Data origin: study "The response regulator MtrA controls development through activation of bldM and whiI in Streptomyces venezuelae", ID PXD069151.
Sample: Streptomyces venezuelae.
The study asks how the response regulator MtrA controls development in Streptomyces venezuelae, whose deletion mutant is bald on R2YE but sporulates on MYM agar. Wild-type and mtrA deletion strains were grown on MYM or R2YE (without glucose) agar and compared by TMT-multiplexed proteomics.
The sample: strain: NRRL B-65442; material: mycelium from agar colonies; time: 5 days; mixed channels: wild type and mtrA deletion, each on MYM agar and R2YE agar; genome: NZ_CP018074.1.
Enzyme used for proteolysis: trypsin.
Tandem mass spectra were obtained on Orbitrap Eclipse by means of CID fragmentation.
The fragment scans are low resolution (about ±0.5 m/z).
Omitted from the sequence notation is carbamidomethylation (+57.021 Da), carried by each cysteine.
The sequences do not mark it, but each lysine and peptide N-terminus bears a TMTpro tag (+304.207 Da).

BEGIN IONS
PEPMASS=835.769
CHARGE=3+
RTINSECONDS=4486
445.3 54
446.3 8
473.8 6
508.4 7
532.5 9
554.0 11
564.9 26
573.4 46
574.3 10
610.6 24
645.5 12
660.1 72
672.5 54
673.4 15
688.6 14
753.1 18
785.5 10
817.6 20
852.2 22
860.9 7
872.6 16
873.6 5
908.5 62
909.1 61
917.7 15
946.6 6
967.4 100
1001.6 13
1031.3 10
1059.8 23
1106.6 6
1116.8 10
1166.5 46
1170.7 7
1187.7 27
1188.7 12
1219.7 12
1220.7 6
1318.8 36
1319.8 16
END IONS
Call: GAVIGDECLVGEESIVQGNVR
Confidence: 0.99
Modified residues: only the fixed ones
Calculated mass: 2504.2865 Da
Intensity explained: 90%
Cleavages seen: 16 of 20
Measured neutral mass: 2504.285 Da
Cleavage: one end was not made by the enzyme
Residues whose order the peaks leave open: G1-V3, G5-E7
Peak identities: y4+ 445.3; y5+ 573.4; y6+ 672.5; y7+ 785.5; y8+ 872.6; y9+ 1001.6; y11+ 1187.7; b3+ 532.5; b4+ 645.5; b7+ 946.6; b7++ 473.8; b8+ 1106.6; b8++ 554.0; b9+ 1219.7; b9++ 610.6; b10+ 1318.8; b10++ 660.1; b11++ 688.6; b12++ 753.1; b14++ 860.9; b15++ 917.7; b16++ 967.4; b17++ 1031.3; b18++ 1059.8; b19++ 1116.8; b20++ 1166.5; y11-NH3+ 1170.7; b14-H2O++ 852.2; b15-H2O++ 908.5; b6+ or b13++ 817.6; y4+ iso1 446.3; y5+ iso1 574.3; y6+ iso1 673.4; y8+ iso1 873.6; y11+ iso1 1188.7; b9+ iso1 1220.7; b10+ iso1 1319.8